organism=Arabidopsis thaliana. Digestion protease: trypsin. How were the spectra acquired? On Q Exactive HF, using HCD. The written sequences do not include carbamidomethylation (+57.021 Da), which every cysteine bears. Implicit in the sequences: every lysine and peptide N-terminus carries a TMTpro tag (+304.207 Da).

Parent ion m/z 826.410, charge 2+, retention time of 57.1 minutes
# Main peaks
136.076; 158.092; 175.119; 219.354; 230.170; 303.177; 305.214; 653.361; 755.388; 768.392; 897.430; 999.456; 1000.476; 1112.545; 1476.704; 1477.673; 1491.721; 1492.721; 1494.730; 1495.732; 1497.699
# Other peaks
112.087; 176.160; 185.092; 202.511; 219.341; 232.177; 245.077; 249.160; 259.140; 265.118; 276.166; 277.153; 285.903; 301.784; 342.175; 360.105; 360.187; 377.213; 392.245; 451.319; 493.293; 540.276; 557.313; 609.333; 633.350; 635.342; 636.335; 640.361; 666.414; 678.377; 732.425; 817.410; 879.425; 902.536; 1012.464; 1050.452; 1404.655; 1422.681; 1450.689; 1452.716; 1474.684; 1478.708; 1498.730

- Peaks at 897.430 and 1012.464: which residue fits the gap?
  The two peaks differ by 115.034; this matches aspartate (D), residue mass 115.027.

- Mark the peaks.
  175.12 [y1 +R] | 276.17 [y2 +T] | 377.21 [y3 +T] | 540.28 [y4 +Y] | 653.36 [y5 +L] | 768.39 [y6 +D] | 897.43 [y7 +E] | 1012.46 [y8 +D] | 392.25 [b1 +S] | 493.29 [b2 +T] | 640.36 [b3 +F] | 755.39 [b4 +D] | 999.46 [b6 +ED] | 1112.55 [b7 +L] | 158.09 [y1-NH3] | 259.14 [y2-NH3] | 360.19 [y3-NH3] | 636.34 [y5-NH3] | 879.43 [y7-H2O] | 817.41 [precursor-H2O^2] | 245.08 [internal DE] | 249.16 [internal LY-CO] | 265.12 [internal YT] | 277.15 [internal LY] | 360.11 [internal DED] | 112.09 [immonium R-NH3] | 136.08 [immonium Y] | 305.21 [whole tag]

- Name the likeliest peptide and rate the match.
  STFDEDLYTTR [99%]

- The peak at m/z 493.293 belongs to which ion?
  It is b2 at m/z 493.293: the first 2 residues (ST), charge 1+.

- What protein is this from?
  Polyadenylate-binding protein-interacting protein 4 (CID4, Q94AM9), residues 210 to 220 (shared; other genes: 3).